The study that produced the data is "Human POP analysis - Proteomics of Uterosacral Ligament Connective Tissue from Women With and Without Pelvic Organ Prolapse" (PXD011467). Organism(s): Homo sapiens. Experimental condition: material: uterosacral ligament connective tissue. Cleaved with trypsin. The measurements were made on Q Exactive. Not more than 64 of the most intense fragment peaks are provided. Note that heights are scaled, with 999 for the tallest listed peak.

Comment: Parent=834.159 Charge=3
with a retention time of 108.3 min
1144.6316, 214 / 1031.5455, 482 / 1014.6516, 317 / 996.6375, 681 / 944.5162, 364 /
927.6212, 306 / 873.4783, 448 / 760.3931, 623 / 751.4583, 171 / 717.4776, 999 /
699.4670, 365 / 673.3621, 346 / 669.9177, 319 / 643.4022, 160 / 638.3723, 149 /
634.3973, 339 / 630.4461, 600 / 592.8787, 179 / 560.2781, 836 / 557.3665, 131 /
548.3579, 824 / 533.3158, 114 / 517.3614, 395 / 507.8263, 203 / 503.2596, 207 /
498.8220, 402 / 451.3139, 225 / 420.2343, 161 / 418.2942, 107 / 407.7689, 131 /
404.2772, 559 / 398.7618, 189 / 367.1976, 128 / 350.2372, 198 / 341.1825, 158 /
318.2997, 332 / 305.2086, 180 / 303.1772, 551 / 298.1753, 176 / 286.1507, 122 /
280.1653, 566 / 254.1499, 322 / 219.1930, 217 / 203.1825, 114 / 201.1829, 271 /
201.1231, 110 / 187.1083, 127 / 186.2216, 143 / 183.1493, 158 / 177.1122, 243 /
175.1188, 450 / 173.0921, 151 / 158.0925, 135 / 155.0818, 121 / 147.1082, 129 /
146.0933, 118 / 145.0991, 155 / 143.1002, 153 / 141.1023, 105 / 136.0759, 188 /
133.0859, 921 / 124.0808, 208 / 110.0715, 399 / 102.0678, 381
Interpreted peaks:
175.1188 → y1
303.1772 → y2
503.2596 → y4
560.2781 → y5
673.3621 → y6
760.3931 → y7
873.4783 → y8
944.5162 → y9
1031.5455 → y10
1144.6316 → y11
404.2772 → b1
517.3614 → b2
630.4461 → b3
717.4776 → b4
927.6212 → b6
1014.6516 → b7
158.0925 → y1-NH3
286.1507 → y2-NH3
699.4670 → b4-H2O
996.6375 → b7-H2O
155.0818 → AT-H2O internal
173.0921 → AT internal
187.1083 → SV internal
201.1231 → LS internal
280.1653 → LSP-H2O internal
298.1753 → LSP internal
Proposed sequence: [+304.2054]-VLLSPLSVATALSALSLGAEQR - 0.99
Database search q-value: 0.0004 | Precursor neutral mass: 2499.455 Da